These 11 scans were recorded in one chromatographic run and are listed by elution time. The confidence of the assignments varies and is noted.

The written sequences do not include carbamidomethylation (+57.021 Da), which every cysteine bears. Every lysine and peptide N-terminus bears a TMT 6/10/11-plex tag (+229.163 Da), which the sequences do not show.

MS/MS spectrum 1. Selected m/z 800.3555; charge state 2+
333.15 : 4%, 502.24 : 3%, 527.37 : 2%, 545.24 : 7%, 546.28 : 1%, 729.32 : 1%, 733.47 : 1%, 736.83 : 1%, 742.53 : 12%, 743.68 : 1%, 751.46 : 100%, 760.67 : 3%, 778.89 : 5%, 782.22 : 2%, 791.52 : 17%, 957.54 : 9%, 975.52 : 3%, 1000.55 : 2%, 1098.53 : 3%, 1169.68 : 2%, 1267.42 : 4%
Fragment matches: 333.15 = y3 | 545.24 = y5 | 1098.53 = y10 | 502.24 = b3 | 1267.42 = b10 | 1000.55 = y10-98 | 957.54 = b8-98 | 1169.68 = b10-98 | 751.46 = parent-98^2+ | 791.52 = parent-18^2+ | 546.28 = y5 iso1
Call: NSAPASMS(ph)PDGTR (fair, 75%); else NSAPAS(ph)MSPDGTR (speculative, 15%)

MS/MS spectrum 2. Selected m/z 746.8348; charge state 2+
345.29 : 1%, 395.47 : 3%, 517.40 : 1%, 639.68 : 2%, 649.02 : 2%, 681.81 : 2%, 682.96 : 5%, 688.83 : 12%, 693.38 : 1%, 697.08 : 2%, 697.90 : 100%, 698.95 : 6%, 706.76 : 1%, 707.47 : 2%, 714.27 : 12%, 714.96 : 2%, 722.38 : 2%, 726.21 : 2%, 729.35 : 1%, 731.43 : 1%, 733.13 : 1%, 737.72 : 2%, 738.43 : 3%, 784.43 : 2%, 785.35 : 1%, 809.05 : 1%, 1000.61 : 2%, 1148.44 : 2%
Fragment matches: 395.47 = y3 | 1000.61 = b8-98 | 697.90 = parent-98^2+ | 737.72 = parent-18^2+
Call: DGS(ph)LNQSSGYR (tentative, 45%); else DGSLNQS(ph)SGYR (speculative, 20%); else DGSLNQSS(ph)GYR (speculative, 20%); else other (speculative, 15%)

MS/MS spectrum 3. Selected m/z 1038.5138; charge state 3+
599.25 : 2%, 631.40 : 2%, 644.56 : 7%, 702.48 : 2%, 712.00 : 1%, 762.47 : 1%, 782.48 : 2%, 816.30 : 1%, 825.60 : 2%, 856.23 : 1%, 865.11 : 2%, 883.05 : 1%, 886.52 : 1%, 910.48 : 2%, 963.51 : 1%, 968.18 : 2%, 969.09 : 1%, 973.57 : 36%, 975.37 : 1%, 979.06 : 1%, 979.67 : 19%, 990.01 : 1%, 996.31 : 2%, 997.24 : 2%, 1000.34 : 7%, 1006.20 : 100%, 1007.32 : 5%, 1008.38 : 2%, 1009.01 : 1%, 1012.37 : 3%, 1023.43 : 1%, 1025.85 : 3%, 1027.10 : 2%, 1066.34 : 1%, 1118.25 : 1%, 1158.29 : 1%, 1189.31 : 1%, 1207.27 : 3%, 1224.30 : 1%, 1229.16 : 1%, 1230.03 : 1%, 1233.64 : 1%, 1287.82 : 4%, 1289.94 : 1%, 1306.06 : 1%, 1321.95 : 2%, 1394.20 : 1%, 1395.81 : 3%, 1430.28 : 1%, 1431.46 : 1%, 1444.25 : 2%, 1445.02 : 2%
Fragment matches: 1287.82 = y7 | 644.56 = y7^2+ | 702.48 = b5 | 865.11 = b15-98^2+ | 1006.20 = parent-98^3+
Call: ENSAAPSPGRPQS(ph)AS(ph)PAKEEQK (tentative, 40%); else ENSAAPS(ph)PGRPQSAS(ph)PAKEEQK (speculative, 35%); else ENSAAPS(ph)PGRPQS(ph)ASPAKEEQK (speculative, 5%); else other (speculative, 20%)

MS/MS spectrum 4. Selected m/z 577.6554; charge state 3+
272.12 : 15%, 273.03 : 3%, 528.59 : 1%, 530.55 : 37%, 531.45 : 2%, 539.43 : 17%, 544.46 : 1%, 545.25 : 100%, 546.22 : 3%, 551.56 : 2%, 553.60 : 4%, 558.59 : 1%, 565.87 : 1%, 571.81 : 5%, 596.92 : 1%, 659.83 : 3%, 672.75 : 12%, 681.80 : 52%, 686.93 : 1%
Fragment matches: 272.12 = y2 | 681.80 = b11-98^2+ | 545.25 = parent-98^3+ | 571.81 = parent-18^3+
Call: RPPVVVNLSTS(ph)PR (tentative, 40%); else RPPVVVNLS(ph)TSPR (speculative, 15%); else RPPVVVNLST(ph)SPR (speculative, 5%); else other (tentative, 40%)

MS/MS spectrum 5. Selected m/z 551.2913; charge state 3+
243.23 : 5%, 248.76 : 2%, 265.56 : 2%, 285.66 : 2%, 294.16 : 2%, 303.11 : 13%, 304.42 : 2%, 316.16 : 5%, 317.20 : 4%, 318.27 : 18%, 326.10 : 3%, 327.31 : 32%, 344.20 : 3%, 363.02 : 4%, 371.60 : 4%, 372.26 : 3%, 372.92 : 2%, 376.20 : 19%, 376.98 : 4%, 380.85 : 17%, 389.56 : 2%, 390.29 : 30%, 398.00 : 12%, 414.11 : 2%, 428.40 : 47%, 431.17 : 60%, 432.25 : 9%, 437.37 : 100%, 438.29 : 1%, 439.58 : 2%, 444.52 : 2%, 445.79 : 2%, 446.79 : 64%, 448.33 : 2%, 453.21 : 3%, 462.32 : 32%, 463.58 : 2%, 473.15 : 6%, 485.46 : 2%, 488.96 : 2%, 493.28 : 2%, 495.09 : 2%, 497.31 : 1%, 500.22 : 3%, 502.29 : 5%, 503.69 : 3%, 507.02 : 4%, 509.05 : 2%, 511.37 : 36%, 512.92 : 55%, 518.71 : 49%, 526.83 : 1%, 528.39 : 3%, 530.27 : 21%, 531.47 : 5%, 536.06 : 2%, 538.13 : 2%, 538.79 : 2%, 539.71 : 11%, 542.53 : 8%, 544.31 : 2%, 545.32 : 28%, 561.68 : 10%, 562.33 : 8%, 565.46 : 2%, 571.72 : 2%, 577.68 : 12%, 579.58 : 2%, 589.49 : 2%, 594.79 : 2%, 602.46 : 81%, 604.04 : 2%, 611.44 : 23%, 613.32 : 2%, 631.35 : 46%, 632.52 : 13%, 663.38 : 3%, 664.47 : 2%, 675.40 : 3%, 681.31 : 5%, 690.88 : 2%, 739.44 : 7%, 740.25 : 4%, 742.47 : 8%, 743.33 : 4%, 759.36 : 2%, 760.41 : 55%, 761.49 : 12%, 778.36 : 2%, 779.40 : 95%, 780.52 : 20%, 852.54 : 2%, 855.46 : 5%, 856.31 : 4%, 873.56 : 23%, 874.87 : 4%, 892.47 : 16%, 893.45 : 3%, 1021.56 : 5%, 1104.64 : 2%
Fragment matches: 303.11 = y2 | 431.17 = y3 | 530.27 = y4 | 631.35 = y5 | 316.16 = y5^2+ | 760.41 = y6 | 380.85 = y6^2+ | 873.56 = y7 | 437.37 = y7^2+ | 779.40 = b5 | 892.47 = b6 | 446.79 = b6^2+ | 1021.56 = b7 | 511.37 = b7^2+ | 561.68 = b8^2+ | 611.44 = b9^2+ | 675.40 = b10^2+ | 739.44 = b11^2+ | 855.46 = y7-18 | 681.31 = b5-98 | 398.00 = b6-98^2+ | 462.32 = b7-98^2+ | 502.29 = b7-18^2+ | 512.92 = b8-98^2+ | 602.46 = b9-18^2+ | 518.71 = parent-98^3+ | 545.32 = parent-18^3+ | 432.25 = y3 iso1 | 531.47 = y4 iso1 | 632.52 = y5 iso1 | 761.49 = y6 iso1 | 780.52 = b5 iso1 | 893.45 = b6 iso1
Call: VSS(ph)PVLETVQQR (tentative, 60%); else VS(ph)SPVLETVQQR (speculative, 35%)

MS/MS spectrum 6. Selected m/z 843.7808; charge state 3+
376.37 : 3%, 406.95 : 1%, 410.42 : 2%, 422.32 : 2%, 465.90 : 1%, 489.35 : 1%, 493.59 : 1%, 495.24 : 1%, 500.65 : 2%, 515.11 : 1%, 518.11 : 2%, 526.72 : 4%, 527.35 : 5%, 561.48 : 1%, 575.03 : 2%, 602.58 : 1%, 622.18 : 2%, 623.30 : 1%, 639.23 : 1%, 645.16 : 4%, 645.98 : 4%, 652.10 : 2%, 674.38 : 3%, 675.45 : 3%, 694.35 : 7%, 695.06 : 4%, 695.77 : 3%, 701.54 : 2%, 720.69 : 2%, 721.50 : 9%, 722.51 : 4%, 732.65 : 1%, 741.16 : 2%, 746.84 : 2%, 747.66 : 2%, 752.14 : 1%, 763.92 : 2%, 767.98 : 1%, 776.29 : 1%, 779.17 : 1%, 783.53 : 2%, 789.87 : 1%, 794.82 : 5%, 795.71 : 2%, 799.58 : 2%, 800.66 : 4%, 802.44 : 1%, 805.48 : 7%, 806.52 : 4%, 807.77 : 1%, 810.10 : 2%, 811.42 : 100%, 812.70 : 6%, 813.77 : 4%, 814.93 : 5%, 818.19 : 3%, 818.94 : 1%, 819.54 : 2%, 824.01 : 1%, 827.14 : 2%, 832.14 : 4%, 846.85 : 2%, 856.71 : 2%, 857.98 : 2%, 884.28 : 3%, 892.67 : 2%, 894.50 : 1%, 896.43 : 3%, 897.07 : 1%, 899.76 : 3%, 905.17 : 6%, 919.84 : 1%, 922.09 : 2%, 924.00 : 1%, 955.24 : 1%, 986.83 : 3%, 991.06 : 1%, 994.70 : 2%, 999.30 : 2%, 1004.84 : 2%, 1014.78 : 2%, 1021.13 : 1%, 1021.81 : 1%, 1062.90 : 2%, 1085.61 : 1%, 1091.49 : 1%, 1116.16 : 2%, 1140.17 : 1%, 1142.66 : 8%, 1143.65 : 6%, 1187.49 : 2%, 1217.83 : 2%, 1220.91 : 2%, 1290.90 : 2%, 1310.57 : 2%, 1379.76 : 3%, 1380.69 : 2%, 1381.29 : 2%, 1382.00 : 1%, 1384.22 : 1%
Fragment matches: 376.37 = y1 | 674.38 = y4 | 694.35 = y11^2+ | 905.17 = y15^2+ | 622.18 = b3 | 721.50 = b4 | 1142.66 = b8 | 1310.57 = b10 | 1379.76 = b11-98 | 722.51 = b4 iso1 | 1143.65 = b8 iso1 | 1380.69 = b11-98 iso1
Call: TYQVPPVQPAS(ph)PGSHNALK (good, 90%); else TYQVPPVQPASPGS(ph)HNALK (speculative, 5%)

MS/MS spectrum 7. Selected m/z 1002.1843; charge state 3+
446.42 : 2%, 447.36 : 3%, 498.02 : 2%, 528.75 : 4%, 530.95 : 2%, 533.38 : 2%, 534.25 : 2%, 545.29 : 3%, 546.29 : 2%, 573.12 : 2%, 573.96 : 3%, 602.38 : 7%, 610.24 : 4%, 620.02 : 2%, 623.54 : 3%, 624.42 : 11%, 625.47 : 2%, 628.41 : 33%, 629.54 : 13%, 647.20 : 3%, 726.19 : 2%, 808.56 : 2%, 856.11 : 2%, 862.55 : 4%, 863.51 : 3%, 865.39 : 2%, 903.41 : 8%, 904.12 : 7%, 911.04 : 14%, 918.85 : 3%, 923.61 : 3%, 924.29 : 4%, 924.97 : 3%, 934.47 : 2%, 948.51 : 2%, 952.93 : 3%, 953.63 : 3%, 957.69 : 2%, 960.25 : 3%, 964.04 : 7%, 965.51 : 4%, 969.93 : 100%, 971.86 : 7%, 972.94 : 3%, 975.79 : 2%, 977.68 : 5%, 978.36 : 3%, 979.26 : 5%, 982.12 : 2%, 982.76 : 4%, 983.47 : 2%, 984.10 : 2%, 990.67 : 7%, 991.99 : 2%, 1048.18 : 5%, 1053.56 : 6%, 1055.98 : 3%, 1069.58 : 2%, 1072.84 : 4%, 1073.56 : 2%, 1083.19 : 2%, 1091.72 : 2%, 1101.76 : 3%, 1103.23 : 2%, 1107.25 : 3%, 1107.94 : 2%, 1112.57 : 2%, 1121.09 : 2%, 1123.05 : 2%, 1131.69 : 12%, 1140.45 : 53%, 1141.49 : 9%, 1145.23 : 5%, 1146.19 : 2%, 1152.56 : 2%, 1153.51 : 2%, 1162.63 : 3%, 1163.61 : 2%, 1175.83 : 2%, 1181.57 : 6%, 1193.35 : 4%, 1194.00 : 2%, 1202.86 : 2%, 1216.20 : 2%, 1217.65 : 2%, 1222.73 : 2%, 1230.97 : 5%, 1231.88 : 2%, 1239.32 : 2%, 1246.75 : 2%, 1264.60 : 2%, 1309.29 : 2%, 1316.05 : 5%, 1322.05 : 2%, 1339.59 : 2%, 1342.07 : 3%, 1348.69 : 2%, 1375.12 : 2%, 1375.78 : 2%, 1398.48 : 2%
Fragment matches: 602.38 = y3 | 1140.45 = y17^2+ | 545.29 = b3 | 726.19 = b4 | 1112.57 = b8 | 628.41 = b4-98 | 969.93 = parent-98^3+ | 629.54 = b4-98 iso1
Call: TDVT(ph)PSTTSPPSYDSVTKPEK (good, 85%); else TDVTPS(ph)TTSPPSYDSVTKPEK (speculative, 5%)

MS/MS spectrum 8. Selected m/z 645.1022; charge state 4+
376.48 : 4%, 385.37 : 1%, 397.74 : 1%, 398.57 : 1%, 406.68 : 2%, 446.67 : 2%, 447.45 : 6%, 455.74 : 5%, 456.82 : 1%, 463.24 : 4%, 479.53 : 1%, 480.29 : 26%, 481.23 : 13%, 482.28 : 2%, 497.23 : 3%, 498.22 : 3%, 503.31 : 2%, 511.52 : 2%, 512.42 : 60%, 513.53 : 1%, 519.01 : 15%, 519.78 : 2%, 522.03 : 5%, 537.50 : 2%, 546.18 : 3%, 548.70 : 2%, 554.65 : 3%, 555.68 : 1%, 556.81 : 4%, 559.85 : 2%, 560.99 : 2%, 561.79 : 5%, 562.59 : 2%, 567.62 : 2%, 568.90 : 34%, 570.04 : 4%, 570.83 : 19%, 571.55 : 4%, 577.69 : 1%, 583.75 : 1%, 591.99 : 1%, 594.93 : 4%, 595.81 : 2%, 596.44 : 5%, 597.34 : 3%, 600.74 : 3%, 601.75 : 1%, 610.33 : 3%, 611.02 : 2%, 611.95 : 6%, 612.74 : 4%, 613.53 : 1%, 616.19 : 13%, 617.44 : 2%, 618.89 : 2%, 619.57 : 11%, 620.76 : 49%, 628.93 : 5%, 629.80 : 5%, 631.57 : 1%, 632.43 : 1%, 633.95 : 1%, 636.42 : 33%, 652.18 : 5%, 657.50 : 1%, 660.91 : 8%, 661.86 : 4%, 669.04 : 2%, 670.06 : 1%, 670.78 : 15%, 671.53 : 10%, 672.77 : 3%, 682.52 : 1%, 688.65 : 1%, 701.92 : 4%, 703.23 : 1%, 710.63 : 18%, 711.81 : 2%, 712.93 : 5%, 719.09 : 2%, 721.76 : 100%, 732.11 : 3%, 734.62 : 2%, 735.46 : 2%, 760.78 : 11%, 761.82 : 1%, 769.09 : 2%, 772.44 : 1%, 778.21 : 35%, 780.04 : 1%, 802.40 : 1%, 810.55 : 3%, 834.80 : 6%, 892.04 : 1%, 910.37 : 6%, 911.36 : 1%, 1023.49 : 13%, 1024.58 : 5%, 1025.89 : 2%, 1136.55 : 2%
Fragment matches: 480.29 = y4^2+ | 721.76 = y8^2+ | 778.21 = y9^2+ | 519.01 = y9^3+ | 910.37 = b6 | 1023.49 = b7 | 512.42 = b7^2+ | 1136.55 = b8 | 568.90 = b8^2+ | 619.57 = b9^2+ | 522.03 = y5-98^2+ | 710.63 = b11-18^2+ | 760.78 = b12-98^2+ | 570.83 = y5^2+ or b9-98^2+ | 670.78 = b11-98^2+ or y7^2+ | 620.76 = parent-98^4+ | 911.36 = b6 iso1 | 1024.58 = b7 iso1
Call: GIS(ph)QTNLITTVT(ph)PEKK (fair, 80%); else GISQT(ph)NLITTVT(ph)PEKK (speculative, 20%)

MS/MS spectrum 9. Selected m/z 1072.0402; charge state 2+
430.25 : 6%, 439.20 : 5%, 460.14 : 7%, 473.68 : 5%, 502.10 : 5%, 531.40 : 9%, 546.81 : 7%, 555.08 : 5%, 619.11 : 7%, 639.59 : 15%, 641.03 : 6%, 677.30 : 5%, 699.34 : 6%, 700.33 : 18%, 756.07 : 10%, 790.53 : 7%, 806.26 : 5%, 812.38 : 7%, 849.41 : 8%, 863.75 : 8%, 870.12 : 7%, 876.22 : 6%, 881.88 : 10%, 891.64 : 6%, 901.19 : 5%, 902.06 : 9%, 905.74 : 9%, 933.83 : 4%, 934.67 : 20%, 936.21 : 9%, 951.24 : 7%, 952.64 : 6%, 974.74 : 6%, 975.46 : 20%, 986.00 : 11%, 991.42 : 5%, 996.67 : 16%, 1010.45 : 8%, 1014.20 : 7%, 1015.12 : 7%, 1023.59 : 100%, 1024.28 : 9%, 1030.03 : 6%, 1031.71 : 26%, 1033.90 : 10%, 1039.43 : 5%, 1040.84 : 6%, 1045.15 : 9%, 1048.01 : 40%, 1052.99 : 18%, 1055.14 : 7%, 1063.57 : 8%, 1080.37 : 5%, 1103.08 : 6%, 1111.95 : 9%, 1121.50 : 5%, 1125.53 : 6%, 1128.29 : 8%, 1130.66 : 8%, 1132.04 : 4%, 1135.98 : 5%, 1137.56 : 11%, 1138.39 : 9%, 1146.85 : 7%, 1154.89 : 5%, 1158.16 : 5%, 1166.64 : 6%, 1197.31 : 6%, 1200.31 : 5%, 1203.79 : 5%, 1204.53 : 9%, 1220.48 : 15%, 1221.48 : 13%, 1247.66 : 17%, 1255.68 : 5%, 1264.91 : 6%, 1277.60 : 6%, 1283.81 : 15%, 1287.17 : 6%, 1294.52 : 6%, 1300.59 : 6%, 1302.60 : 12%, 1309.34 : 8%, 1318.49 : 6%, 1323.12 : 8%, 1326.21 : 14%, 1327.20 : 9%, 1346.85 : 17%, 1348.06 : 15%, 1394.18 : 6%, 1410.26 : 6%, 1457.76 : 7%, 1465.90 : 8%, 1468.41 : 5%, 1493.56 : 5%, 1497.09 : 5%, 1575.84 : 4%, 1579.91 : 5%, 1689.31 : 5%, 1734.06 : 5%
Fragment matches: 849.41 = y6 | 1063.57 = y8 | 1346.85 = y11 | 430.25 = b2 | 531.40 = b3 | 1080.37 = b8 | 1294.52 = b10 | 699.34 = b5-98
Call: AETVS(ph)PGEVDAMTLGK (good, 85%); else other (speculative, 15%)

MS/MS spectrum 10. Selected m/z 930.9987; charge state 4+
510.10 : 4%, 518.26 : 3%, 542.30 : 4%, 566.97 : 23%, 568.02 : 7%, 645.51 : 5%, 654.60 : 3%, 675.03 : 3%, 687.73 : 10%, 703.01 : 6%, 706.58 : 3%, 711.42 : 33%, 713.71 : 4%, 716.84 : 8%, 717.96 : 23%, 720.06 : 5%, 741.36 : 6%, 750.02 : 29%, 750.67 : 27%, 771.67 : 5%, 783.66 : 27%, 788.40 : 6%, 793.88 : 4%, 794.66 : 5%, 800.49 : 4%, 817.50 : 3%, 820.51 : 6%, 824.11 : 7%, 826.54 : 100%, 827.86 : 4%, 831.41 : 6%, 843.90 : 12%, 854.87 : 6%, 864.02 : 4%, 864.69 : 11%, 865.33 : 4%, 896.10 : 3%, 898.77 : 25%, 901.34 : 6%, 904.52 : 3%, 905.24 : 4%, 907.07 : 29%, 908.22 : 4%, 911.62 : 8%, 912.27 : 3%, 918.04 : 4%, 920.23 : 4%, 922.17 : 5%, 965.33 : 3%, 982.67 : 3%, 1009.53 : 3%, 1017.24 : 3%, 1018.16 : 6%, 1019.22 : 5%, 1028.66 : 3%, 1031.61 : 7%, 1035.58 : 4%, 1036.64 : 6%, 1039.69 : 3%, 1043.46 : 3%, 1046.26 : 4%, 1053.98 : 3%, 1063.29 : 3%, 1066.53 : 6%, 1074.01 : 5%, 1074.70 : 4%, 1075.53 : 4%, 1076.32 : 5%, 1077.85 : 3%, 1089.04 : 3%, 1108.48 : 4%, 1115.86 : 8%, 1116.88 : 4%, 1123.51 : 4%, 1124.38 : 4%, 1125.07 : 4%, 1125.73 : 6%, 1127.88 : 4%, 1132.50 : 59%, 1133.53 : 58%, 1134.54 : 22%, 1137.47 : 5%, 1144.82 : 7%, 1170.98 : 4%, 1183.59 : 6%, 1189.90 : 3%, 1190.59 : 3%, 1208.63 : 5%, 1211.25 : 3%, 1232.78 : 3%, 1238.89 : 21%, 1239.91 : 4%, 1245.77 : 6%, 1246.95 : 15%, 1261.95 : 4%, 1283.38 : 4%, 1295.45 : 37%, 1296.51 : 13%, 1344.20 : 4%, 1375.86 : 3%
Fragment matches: 542.30 = y4 | 1035.58 = y9 | 566.97 = y10^2+ | 1245.77 = y11 | 687.73 = y12^2+ | 717.96 = y19^3+ | 843.90 = b10^2+ | 1238.89 = b17^2+ | 826.54 = b17^3+ | 1295.45 = b18^2+ | 1189.90 = b17-98^2+ | 1132.50 = y10 or y20^2+
Call: EKPVIQHS(ph)IDYQTAVVEIPPALIVHDDR (tentative, 60%); else EKPVIQHSIDYQT(ph)AVVEIPPALIVHDDR (speculative, 35%)

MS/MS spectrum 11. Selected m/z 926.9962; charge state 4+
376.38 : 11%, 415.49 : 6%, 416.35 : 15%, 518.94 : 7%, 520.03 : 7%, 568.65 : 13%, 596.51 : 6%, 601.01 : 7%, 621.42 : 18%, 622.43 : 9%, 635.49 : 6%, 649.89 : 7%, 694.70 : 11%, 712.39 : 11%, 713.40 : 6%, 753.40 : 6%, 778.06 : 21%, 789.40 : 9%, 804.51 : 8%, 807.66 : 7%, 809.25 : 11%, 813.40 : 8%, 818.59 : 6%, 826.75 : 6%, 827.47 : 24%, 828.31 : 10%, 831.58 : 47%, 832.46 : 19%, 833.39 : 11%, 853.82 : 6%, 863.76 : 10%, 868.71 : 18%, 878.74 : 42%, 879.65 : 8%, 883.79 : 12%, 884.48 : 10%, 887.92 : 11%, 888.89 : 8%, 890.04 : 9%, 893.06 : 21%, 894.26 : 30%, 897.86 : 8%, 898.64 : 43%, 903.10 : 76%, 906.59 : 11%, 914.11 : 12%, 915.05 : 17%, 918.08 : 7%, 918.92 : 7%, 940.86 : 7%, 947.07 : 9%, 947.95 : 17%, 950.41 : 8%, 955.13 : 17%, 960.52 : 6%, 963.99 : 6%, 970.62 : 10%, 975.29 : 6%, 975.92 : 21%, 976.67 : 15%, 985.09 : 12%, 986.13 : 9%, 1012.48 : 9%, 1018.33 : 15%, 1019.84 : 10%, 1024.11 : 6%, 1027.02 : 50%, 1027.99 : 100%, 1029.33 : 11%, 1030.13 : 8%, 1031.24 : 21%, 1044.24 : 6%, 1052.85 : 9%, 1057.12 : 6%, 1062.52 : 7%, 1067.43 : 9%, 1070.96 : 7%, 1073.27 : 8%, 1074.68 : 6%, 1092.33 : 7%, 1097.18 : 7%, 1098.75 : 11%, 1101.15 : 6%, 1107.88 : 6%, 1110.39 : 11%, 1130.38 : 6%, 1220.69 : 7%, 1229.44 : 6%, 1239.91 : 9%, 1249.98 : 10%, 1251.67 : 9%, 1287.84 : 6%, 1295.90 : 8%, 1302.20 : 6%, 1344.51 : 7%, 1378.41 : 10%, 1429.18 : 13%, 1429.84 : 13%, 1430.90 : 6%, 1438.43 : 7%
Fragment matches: 376.38 = y1 | 621.42 = y4 | 831.58 = y6 | 416.35 = y6^2+ | 975.92 = y17^2+ | 1044.24 = y18^2+ | 712.39 = b6 | 878.74 = b17^2+ | 970.62 = b19^2+ | 1027.02 = b20^2+ | 1110.39 = b22-98^2+ | 1378.41 = b27-18^2+ | 622.43 = y4 iso1 | 713.40 = b6 iso1 | 832.46 = y6 iso1
Call: ASAGPVPGAVVIAEGLHPSLPS(ph)PTGNSTPLGTSK (tentative, 50%); else ASAGPVPGAVVIAEGLHPSLPSPTGNST(ph)PLGTSK (speculative, 30%); else ASAGPVPGAVVIAEGLHPSLPSPTGNS(ph)TPLGTSK (speculative, 5%); else ASAGPVPGAVVIAEGLHPSLPSPT(ph)GNSTPLGTSK (speculative, 5%)

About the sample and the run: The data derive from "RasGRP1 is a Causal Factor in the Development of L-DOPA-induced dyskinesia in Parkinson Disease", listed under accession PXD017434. The biological source of the sample is Mus musculus. Striatum lysed in RIPA, acetone precipitated, reduced/alkylated, trypsin digested, TMT labelled and pooled; phosphopeptides enriched with Fe-NTA; nanoLC on PepMap C18 (240 min gradient), Orbitrap Fusion SPS-MS3. Conditions of this sample: material: striatum; treatment: L-DOPA; extract: phosphopeptide enrichment (Fe-NTA). Proteolytic enzyme: trypsin. Note that the data were acquired on Orbitrap Fusion with CID fragmentation. Low-resolution MS/MS; allow 0.5 m/z on fragment masses.